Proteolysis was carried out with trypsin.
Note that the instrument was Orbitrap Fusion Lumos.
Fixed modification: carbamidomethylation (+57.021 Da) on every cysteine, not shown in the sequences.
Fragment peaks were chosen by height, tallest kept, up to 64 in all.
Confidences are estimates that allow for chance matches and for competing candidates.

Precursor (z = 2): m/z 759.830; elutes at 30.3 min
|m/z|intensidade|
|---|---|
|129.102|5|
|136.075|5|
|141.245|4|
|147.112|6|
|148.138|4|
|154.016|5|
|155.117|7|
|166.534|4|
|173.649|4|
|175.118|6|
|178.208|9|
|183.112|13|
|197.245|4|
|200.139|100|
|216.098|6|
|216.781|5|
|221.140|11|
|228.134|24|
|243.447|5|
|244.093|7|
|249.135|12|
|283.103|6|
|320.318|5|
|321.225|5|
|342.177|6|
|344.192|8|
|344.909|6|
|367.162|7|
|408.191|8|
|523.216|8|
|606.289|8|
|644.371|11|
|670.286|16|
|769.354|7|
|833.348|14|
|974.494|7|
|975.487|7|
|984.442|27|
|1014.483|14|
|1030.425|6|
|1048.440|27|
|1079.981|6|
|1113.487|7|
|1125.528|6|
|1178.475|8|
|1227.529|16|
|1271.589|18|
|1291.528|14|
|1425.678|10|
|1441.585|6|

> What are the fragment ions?
147.112 = y1 +K, 408.191 = y3 +NM[Oxidation], 523.216 = y4 +D, 670.286 = y5 +F, 833.348 = y6 +Y, 1048.440 = y9 +GGT, 1291.528 = y11 +NE, 228.134 = b2 +NI, 342.177 = b3 +N, 129.102 = y1-H2O, 344.192 = y3-CH4SO, 606.289 = y5-CH4SO, 769.354 = y6-CH4SO, 984.442 = y9-CH4SO, 1030.425 = y9-H2O, 1113.487 = y10-CH4SO, 1227.529 = y11-CH4SO, 200.139 = a2, 216.098 = internal-GGT, 244.093 = internal-NE, 136.075 = imm Y

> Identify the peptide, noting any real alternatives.
- NINEGGTYFDNM[Oxidation]K, almost certain, 99%

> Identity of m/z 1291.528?
The ion observed at m/z 1291.528 is y11. It represents the last 11 residues (NEGGTYFDNMK), charge 1+.

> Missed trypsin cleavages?
Zero missed sites.